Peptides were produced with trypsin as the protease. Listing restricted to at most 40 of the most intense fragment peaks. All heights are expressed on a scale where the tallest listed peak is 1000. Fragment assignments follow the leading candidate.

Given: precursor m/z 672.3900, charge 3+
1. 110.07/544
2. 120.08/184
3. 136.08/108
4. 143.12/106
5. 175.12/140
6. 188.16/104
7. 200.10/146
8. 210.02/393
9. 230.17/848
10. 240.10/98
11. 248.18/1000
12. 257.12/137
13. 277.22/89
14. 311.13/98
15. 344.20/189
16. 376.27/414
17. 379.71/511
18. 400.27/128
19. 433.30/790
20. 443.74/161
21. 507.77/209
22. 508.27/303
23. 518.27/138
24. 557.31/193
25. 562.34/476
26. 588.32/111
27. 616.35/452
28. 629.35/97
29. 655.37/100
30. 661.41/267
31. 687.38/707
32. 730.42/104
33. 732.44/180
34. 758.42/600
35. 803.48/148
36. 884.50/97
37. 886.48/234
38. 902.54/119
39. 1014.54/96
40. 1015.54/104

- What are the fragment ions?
  200.10 = int AQ, 230.17 = cleaved tag, 257.12 = int QQ, 376.27 = y1, 400.27 = b2, 433.30 = y2, 562.34 = y3, 616.35 = b4, 661.41 = y4, 687.38 = b5, 732.44 = y5, 758.42 = b6, 803.48 = y6, 886.48 = b7, 902.54 = y7, 1014.54 = b8, 1015.54 = b8+i

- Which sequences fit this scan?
  - (tmt)-GLTDAAQQVVAAVEGK(tmt) 0.99

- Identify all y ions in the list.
  y1, y2, y3, y4, y5, y6 and y7.

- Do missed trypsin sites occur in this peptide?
  There are none.

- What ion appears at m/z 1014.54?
  At m/z 1014.54 the ion is b8, which denotes the first 8 residues (GLTDAAQQ), charge 1+.

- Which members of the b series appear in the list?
  b2, b4, b5, b6, b7 and b8.